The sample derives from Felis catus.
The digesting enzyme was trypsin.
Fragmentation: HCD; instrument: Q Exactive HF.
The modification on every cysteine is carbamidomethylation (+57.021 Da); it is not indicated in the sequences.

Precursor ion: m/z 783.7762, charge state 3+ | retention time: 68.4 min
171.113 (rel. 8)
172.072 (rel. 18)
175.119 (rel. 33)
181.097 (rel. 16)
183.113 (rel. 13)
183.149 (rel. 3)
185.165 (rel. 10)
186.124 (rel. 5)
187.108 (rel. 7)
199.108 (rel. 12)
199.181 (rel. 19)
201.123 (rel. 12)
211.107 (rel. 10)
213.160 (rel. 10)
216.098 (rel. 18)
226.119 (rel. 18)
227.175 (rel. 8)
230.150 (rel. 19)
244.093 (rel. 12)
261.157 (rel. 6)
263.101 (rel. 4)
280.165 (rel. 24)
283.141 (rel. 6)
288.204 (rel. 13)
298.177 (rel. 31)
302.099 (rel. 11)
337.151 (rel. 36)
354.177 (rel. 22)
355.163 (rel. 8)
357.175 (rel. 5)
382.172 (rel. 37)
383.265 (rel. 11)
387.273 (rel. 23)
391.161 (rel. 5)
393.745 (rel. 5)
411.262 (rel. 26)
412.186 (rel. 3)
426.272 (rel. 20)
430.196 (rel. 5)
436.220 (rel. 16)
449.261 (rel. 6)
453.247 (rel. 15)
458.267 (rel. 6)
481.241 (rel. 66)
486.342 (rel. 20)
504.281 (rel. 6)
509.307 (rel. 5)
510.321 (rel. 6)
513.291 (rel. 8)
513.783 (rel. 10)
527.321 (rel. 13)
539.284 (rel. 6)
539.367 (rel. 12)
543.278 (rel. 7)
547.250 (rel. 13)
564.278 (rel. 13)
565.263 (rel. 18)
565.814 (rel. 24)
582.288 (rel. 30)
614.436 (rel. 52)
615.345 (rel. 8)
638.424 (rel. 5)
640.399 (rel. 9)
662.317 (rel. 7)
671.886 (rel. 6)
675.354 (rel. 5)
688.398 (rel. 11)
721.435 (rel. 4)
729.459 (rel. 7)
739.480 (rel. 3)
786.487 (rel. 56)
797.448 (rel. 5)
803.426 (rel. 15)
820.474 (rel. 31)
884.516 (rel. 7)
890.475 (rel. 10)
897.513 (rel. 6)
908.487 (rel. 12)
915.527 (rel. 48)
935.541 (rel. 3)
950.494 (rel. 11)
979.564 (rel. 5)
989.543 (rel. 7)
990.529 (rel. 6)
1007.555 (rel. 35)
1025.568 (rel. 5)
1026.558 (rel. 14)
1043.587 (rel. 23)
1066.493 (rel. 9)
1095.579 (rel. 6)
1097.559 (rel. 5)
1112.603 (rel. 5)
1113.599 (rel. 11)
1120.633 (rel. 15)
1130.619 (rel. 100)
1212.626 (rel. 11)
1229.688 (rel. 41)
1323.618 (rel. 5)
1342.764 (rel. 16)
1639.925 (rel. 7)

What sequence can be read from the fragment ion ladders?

The precursor sits at m/z 783.7762 with charge 3+, so the neutral mass is 2348.307 Da.

y ladder from the C-terminus, baseline water + proton = 19.018:
y1 175.119: +156.101 = R
y2 288.204: +113.085 = L/I
y3 387.273: +99.069 = V
y4 486.342: +99.069 = V
y5 614.436: +128.094 = K
y6 729.459: +115.023 = D
y7 786.487: +57.028 = G
y8 915.527: +129.040 = E
y9 1043.587: +128.060 = Q
y10 1130.619: +87.032 = S
y11 1229.688: +99.069 = V
y12 1342.764: +113.076 = L/I
y? 1639.925: +297.161 = a stretch that the mass alone does not identify
Difference between MH+ and the last y ion: 709.39 = a stretch that the mass alone does not identify

The b ladder begins at 1.007 (a proton) and is read from the N-terminus:
b? 211.107: +210.100 = a stretch that the mass alone does not identify
b? 382.172: +171.065 = a gap, perhaps G + N
b? 481.241: +99.069 = V
b? 582.288: +101.047 = T
b? 908.487: +326.199 = a stretch that the mass alone does not identify
b? 1007.555: +99.068 = V
b? 1120.633: +113.078 = L/I

Joining the ladders at b 582.288 and y 1639.925: 128.11 = K
Joining the ladders at b 908.487 and y 1639.925: 198.09 = a gap, perhaps P + T

That gives {210.100}{171.065}VTK{198.09}VLVSQEGDKVVLR; these steps do not settle the rest. I and L are not distinguished.

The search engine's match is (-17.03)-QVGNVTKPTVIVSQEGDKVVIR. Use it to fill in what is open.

(-17.03)-QV weighs 210.100, for the gap of 210.100.
GN weighs 171.064, for the gap of 171.065.
PT weighs 198.100, for the gap of 198.09.
Its calculated mass is 2348.306 Da, and the precursor gives 2348.307.

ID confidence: secure, 99%
Assigned peaks:
175.12: y1
288.20: y2
387.27: y3
486.34: y4
614.44: y5
729.46: y6
786.49: y7
393.75: y7++
915.53: y8
458.27: y8++
1043.59: y9
1130.62: y10
565.81: y10++
1229.69: y11
615.35: y11++
1342.76: y12
671.89: y12++
1639.93: y15
820.47: y15++
884.52: y16++
211.11: b2
382.17: b4
481.24: b5
582.29: b6
908.49: b9
1007.56: b10
504.28: b10++
1120.63: b11
897.51: y8-H2O
449.26: y8-H2O++
1025.57: y9-H2O
1026.56: y9-NH3
513.29: y9-H2O++
513.78: y9-NH3++
1112.60: y10-H2O
1113.60: y10-NH3
564.28: b6-H2O
565.26: b6-NH3
890.48: b9-H2O
989.54: b10-H2O
990.53: b10-NH3
183.11: a2
354.18: a4
453.25: a5
979.56: a10
171.11: int. PT-CO
172.07: int. GN
181.10: int. PT-H2O
185.17: int. VI-CO
187.11: int. VS
199.11: int. PT
201.12: int. VT
213.16: int. VI
216.10: int. SQ
230.15: int. TK
280.17: int. PTV-H2O
298.18: int. PTV
302.10: int. EGD
411.26: int. PTVI
426.27: int. VTKP
430.20: int. EGDK